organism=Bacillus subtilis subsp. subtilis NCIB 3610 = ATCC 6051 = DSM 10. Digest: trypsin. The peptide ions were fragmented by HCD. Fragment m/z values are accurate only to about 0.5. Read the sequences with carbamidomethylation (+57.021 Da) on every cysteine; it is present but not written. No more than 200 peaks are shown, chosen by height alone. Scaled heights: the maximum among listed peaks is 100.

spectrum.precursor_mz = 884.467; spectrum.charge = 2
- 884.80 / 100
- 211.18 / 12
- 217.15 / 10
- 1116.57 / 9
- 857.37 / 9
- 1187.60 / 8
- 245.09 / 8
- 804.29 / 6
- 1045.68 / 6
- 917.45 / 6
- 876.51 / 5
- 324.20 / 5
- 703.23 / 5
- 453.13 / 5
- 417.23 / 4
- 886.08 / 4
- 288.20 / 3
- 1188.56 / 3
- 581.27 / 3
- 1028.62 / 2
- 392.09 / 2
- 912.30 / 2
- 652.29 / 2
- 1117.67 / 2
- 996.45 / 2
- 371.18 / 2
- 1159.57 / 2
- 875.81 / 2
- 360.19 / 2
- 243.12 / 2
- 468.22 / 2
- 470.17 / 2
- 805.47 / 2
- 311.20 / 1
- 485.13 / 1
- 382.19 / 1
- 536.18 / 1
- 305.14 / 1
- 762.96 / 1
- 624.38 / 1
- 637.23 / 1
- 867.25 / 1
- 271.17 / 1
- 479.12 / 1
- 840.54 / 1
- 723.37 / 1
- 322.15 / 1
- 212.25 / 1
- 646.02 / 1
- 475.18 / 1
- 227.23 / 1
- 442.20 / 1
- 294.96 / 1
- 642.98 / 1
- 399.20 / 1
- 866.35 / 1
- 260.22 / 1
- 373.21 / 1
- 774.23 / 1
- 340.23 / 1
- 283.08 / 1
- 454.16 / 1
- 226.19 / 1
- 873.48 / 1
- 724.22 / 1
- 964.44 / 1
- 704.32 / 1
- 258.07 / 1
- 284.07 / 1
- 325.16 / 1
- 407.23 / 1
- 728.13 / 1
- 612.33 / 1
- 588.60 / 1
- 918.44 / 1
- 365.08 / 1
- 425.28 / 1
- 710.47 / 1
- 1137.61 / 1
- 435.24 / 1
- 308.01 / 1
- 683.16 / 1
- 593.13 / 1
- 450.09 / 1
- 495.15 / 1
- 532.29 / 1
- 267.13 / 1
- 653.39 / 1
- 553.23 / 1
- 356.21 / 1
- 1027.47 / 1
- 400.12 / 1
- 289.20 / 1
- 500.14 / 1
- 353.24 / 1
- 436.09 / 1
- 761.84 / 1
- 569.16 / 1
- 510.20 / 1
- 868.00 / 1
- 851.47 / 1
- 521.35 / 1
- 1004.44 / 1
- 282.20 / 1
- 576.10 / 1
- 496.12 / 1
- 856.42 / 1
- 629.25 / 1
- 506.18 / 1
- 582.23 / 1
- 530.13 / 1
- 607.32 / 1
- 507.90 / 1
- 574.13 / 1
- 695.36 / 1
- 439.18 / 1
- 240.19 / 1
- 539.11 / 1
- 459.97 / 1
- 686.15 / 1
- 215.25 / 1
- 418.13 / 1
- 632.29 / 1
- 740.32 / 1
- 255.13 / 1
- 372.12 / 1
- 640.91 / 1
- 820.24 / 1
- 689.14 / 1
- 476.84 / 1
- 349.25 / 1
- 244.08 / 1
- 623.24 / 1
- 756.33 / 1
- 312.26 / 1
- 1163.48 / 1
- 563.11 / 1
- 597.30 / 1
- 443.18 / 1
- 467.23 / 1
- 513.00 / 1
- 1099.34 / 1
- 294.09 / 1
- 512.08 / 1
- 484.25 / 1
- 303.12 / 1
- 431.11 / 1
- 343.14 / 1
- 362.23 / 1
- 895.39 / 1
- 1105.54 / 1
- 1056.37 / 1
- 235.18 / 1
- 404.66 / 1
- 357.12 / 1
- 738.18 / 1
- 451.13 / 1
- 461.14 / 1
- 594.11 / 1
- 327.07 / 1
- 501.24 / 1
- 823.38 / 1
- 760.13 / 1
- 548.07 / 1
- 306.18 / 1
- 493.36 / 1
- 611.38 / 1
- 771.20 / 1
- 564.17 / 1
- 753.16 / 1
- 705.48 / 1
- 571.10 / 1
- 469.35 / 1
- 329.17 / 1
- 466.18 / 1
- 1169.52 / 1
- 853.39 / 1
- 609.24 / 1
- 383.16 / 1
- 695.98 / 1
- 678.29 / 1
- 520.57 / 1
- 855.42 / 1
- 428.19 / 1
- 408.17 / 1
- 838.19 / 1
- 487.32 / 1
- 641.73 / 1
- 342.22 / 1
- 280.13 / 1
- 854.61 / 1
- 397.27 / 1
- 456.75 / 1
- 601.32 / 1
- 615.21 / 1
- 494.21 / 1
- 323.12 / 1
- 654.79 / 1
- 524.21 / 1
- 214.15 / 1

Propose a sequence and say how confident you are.
1) PLLEQAAQLTGNDELR: 99%

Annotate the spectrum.
| m/z | ion |
|---|---|
| 288.20 | y2 +LR |
| 417.23 | y3 +E |
| 532.29 | y4 +D |
| 703.23 | y6 +GN |
| 804.29 | y7 +T |
| 917.45 | y8 +L |
| 1045.68 | y9 +Q |
| 1116.57 | y10 +A |
| 1187.60 | y11 +A |
| 211.18 | b2 +PL |
| 324.20 | b3 +L |
| 453.13 | b4 +E |
| 581.27 | b5 +Q |
| 652.29 | b6 +A |
| 723.37 | b7 +A |
| 851.47 | b8 +Q |
| 964.44 | b9 +L |
| 271.17 | y2-17 |
| 399.20 | y3-18 |
| 1027.47 | y9-18 |
| 1169.52 | y11-18 |
| 435.24 | b4-18 |
| 1105.54 | b11-17 |
| 425.28 | a4 |
| 624.38 | a6 |
| 695.36 | a7 |
| 418.13 | y3 isotope |
| 454.16 | b4 isotope |
| 582.23 | b5 isotope |
| 653.39 | b6 isotope |
| 704.32 | y6 isotope |
| 805.47 | y7 isotope |
| 918.44 | y8 isotope |
| 1117.67 | y10 isotope |
| 1188.56 | y11 isotope |

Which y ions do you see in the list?
y2, y3, y4, y6, y7, y8, y9, y10 and y11.

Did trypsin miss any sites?
Count: 0.